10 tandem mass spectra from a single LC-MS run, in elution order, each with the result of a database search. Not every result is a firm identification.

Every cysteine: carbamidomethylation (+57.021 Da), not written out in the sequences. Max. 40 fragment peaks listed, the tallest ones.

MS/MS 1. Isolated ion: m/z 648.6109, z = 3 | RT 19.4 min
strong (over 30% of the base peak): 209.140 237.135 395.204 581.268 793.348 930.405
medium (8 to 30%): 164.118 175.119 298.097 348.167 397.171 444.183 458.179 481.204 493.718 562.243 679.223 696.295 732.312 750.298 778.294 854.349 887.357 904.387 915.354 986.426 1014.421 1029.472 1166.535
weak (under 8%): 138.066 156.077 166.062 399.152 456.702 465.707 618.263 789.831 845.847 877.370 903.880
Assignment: HVEDHCHVHPDADGYR
Est. probability: 0.99
Molecular formula: C81H114N28O27S; Calculated mass: 1942.8129 Da; Precursor mass error: -1.0 ppm; Matched intensity: 86%
Peak identities: 175.12 -> y1 | 209.14 -> a2 | 237.14 -> b2 | 298.10 -> int(HC) | 348.17 -> b3-H2O | 395.20 -> y3 | 399.15 -> int(PDAD) | 456.70 -> y8-H2O^2 | 458.18 -> b7^2 | 465.71 -> y8^2 | 481.20 -> b4 | 581.27 -> y5 | 618.26 -> b5 | 696.30 -> y6 | 732.31 -> y12^2 | 750.30 -> a6 | 778.29 -> b6 | 789.83 -> y13^2 | 793.35 -> y7 | 854.35 -> y14^2 | 887.36 -> a7 | 903.88 -> y15^2 | 904.39 -> y15^2 isotope | 915.35 -> b7 | 930.41 -> y8 | 986.43 -> a8 | 1014.42 -> b8 | 1029.47 -> y9 | 1166.54 -> y10

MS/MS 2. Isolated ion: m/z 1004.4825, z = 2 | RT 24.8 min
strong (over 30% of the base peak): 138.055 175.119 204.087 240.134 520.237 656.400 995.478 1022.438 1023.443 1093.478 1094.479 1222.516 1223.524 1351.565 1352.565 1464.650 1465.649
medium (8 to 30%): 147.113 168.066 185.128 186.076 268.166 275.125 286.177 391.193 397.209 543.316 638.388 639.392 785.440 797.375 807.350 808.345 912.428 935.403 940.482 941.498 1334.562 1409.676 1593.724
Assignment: IATEKLEEASQTADESER picked at isotope +1
Est. probability: 0.99
Molecular formula: C81H135N23O36; Calculated mass: 2005.9440 Da; Matched intensity: 69%
Peak identities: 175.12 -> y1 | 185.13 -> b2 | 268.17 -> b3-H2O | 286.18 -> b3 | 391.19 -> y3 | 397.21 -> b4-H2O | 520.24 -> y4 | 543.32 -> b5 | 638.39 -> b6-H2O | 639.39 -> b6-H2O isotope | 656.40 -> b6 | 785.44 -> b7 | 807.35 -> y7 | 935.40 -> y8 | 995.48 -> prec-NH3^2 | 1022.44 -> y9 | 1023.44 -> y9 isotope | 1093.48 -> y10 | 1094.48 -> y10 isotope | 1222.52 -> y11 | 1223.52 -> y11 isotope | 1351.57 -> y12 | 1352.57 -> y12 isotope | 1464.65 -> y13 | 1465.65 -> y13 isotope

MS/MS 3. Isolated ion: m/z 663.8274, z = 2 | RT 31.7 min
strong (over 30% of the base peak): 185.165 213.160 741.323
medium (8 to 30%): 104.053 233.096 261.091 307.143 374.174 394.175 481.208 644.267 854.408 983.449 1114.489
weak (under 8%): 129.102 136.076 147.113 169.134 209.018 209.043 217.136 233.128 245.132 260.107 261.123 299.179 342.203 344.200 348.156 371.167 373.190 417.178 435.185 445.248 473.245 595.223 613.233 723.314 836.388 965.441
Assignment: VLMQ(deam)LPYSSCK
Est. probability: 0.99
Molecular formula: C58H95N13O18S2; Calculated mass: 1325.6359 Da; Precursor mass error: +3.2 ppm; Matched intensity: 92%
Peak identities: 104.05 -> immonium M | 129.10 -> y1-H2O | 136.08 -> immonium Y | 147.11 -> y1 | 185.17 -> a2 | 213.16 -> b2 | 217.14 -> int(LM-CO) | 233.10 -> int(MQ(deam)-CO) | 233.13 -> int(PY-CO) | 245.13 -> int(LM) | 261.09 -> int(MQ(deam)) | 261.12 -> int(PY) | 307.14 -> y2 | 344.20 -> b3 | 348.16 -> int(PYS) | 371.17 -> y6^2 | 374.17 -> int(LMQ(deam)) | 394.18 -> y3 | 435.19 -> int(PYSS) | 445.25 -> a4 | 473.25 -> b4 | 481.21 -> y4 | 644.27 -> y5 | 723.31 -> y6-H2O | 741.32 -> y6 | 836.39 -> y7-H2O | 854.41 -> y7 | 965.44 -> y8-H2O | 983.45 -> y8 | 1114.49 -> y9

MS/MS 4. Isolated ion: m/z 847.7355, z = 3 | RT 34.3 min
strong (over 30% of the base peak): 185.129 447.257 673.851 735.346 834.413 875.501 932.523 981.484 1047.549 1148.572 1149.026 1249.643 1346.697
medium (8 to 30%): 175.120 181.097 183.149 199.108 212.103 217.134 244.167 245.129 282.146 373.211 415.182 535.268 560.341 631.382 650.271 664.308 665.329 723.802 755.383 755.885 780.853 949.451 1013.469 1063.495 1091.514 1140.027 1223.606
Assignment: FPNGVQ(deam)ASRDEDELFVAETGMAR picked at isotope +1
Est. probability: 0.75
Lower-ranked matches: FPN(deam)GVQASRDEDELFVAETGMAR picked at isotope +1 (prob. 0.10); FPNGVQASRDEDELFVAETGMAR picked at isotope +2 (prob. 0.05)
A deamidated peptide is hard to tell from a heavier isotope of the unmodified one.
Protein: Strictosidine synthase conserved region domain-containing protein (M513_07435, A0A085NCC8)
Peak identities for the leading candidate: 175.12 -> y1 | 217.13 -> a2 | 245.13 -> b2 | 535.27 -> y5 | 664.31 -> y6 | 723.80 -> b13^2 | 735.35 -> y7 | 834.41 -> y8 | 981.48 -> y9 | 1013.47 -> y18^2 | 1091.51 -> y20^2 | 1140.03 -> y21-NH3^2 | 1223.61 -> y11

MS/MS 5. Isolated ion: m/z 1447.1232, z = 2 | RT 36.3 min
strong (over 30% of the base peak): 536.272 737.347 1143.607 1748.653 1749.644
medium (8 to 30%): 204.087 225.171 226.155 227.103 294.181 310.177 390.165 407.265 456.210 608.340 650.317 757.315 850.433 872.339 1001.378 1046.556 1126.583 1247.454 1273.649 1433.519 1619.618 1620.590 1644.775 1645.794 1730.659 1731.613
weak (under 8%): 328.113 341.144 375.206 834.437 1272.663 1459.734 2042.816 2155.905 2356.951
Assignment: KPDDWDDEMDGEWEPPVISNPEYK picked at isotope +2
Est. probability: 0.99
Molecular formula: C128H179N29O46S; Calculated mass: 2890.2280 Da; Matched intensity: 83%; Protein: Calreticulin (M513_10576, A0A085LUB9)
Peak identities: 226.16 -> b2 | 227.10 -> int(EP) | 294.18 -> int(PPV) | 310.18 -> y2 | 328.11 -> int(PDD) | 341.14 -> int(NPE) | 390.17 -> int(PEY) | 407.27 -> int(PPVI) | 456.21 -> b4 | 536.27 -> y4 | 608.34 -> int(PPVISN) | 650.32 -> y5 | 737.35 -> y6 | 757.32 -> b6 | 850.43 -> y7 | 872.34 -> b7 | 1001.38 -> b8 | 1046.56 -> y9 | 1126.58 -> y10-NH3 | 1143.61 -> y10 | 1247.45 -> b10 | 1272.66 -> y11 | 1433.52 -> b12 | 1619.62 -> b13 | 1644.78 -> y14 | 1731.61 -> b14-NH3 | 1748.65 -> b14 | 1749.64 -> b14 isotope

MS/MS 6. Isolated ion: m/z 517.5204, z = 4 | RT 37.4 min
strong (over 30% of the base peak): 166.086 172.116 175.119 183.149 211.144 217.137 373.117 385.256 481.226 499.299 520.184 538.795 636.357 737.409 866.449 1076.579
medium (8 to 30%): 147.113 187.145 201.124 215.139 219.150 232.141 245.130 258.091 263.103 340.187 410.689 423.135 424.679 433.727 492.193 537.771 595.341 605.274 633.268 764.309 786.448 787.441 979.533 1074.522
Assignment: MIPCDFILPIETHNPIR picked at isotope +1
Est. probability: 0.99
Molecular formula: C93H148N24O25S2; Calculated mass: 2065.0489 Da; Matched intensity: 73%; Protein: Glucose-6-phosphate isomerase (M513_06373, A0A085M671)
Peak identities: 175.12 -> y1 | 183.15 -> int(IP-CO) | 211.14 -> int(IP) | 217.14 -> a2 | 245.13 -> b2 | 258.09 -> int(PC) | 263.10 -> int(DF) | 340.19 -> int(PIE) | 373.12 -> int(PCD) | 385.26 -> y3 | 423.14 -> int(CDF) | 433.73 -> y7^2 | 499.30 -> y4 | 520.18 -> int(PCDF) | 538.80 -> y9^2 | 595.34 -> y10^2 | 633.27 -> int(PCDFI) | 636.36 -> y5 | 737.41 -> y6 | 764.31 -> b6 | 866.45 -> y7 | 979.53 -> y8 | 1076.58 -> y9

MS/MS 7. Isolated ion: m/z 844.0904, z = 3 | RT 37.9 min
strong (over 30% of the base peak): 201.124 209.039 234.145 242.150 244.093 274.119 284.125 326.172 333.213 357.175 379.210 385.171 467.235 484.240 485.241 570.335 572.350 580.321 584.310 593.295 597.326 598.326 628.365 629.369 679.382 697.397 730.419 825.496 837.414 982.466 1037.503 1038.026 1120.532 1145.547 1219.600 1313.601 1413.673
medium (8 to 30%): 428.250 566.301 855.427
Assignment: LGADVTAVEFLGHVGGQGIDMEVSK picked at isotope +1
Est. probability: 0.90
Molecular formula: C110H177N29O37S; Calculated mass: 2528.2581 Da; Matched intensity: 30%
Peak identities: 234.15 -> y2 | 242.15 -> b3 | 244.09 -> int(GAD) | 333.21 -> y3 | 357.18 -> b4 | 593.30 -> y5 | 837.41 -> y16^2 | 1037.50 -> y20^2 | 1120.53 -> y11 | 1219.60 -> y12 | 1413.67 -> y14

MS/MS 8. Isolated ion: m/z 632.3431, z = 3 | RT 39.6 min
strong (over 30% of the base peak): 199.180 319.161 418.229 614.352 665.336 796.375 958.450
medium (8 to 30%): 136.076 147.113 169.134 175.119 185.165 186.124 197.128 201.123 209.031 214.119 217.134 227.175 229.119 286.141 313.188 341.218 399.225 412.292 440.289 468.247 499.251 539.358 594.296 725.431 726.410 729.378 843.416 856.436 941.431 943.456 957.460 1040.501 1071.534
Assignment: LINVVADVIN(deam)NDPVVGDK
Est. probability: 0.85
Lower-ranked matches: LINVVADVINN(deam)DPVVGDK (prob. 0.05)
Molecular formula: C83H139N21O29; Calculated mass: 1894.0048 Da; Precursor mass error: +1.4 ppm; Matched intensity: 66%
Peak identities for the leading candidate: 147.11 -> y1 | 169.13 -> int(PV-CO) | 186.12 -> int(NV-CO) | 197.13 -> int(PV) | 199.18 -> a2 | 201.12 -> int(IN(deam)-CO) | 214.12 -> int(NV) | 227.18 -> b2 | 229.12 -> int(IN(deam)) | 286.14 -> int(VAD) | 313.19 -> int(NVV) | 319.16 -> y3 | 341.22 -> b3 | 399.23 -> int(ADVI) | 412.29 -> a4 | 418.23 -> y4 | 440.29 -> b4 | 468.25 -> int(PVVGD) | 539.36 -> b5 | 614.35 -> y6 | 729.38 -> y7 | 843.42 -> y8 | 941.43 -> y9-NH3 | 958.45 -> y9 | 1071.53 -> y10

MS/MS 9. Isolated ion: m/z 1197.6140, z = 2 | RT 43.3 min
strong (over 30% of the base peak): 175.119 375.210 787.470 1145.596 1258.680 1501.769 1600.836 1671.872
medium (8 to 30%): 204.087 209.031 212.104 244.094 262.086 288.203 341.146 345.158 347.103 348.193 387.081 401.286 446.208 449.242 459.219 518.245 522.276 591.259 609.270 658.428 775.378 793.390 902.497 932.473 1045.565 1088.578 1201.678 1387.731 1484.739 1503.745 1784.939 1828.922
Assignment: ALYTCIAVNEIGWDESAVLLR picked at isotope +1
Est. probability: 0.99
Molecular formula: C107H169N27O33S; Calculated mass: 2392.2097 Da; Matched intensity: 72%; Protein: Ig-like domain-containing protein (M513_06933, A0A085M4S4)
Peak identities: 175.12 -> y1 | 244.09 -> int(NE) | 262.09 -> int(TC) | 288.20 -> y2 | 345.16 -> int(CIA) | 348.19 -> b3 | 401.29 -> y3 | 446.21 -> int(TCIA) | 449.24 -> b4 | 591.26 -> b5-H2O | 609.27 -> b5 | 658.43 -> y6 | 775.38 -> b7-H2O | 787.47 -> y7 | 793.39 -> b7 | 902.50 -> y8 | 1088.58 -> y9 | 1145.60 -> y10 | 1258.68 -> y11 | 1387.73 -> y12 | 1484.74 -> y13-NH3 | 1501.77 -> y13 | 1600.84 -> y14 | 1671.87 -> y15 | 1784.94 -> y16

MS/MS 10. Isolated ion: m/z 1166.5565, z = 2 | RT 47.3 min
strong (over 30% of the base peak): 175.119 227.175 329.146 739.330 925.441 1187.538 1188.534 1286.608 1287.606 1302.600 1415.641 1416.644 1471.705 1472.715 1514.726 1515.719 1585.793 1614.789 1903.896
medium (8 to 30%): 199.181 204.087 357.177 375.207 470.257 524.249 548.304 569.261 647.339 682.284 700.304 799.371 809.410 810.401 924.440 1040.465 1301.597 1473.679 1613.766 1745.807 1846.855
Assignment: VDNVGTMVVEVFDSVSQYADR picked at isotope +2
Est. probability: 0.98
Molecular formula: C100H156N26O36S; Calculated mass: 2329.0896 Da; Matched intensity: 57%; Protein: phosphoglucomutase (alpha-D-glucose-1,6-bisphosphate-dependent) (M513_08234, A0A085M125)
Peak identities: 175.12 -> y1 | 329.15 -> b3 | 524.25 -> y4 | 569.26 -> b6-NH3 | 700.30 -> b7-NH3 | 739.33 -> y6 | 799.37 -> b8-NH3 | 925.44 -> y8 | 1040.47 -> y9 | 1187.54 -> y10 | 1188.53 -> y10 isotope | 1286.61 -> y11 | 1287.61 -> y11 isotope | 1415.64 -> y12 | 1416.64 -> y12 isotope | 1514.73 -> y13 | 1515.72 -> y13 isotope | 1613.77 -> y14

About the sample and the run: The sample is from Trichuris suis. The proteins were cleaved with trypsin. Instrument used: Q Exactive.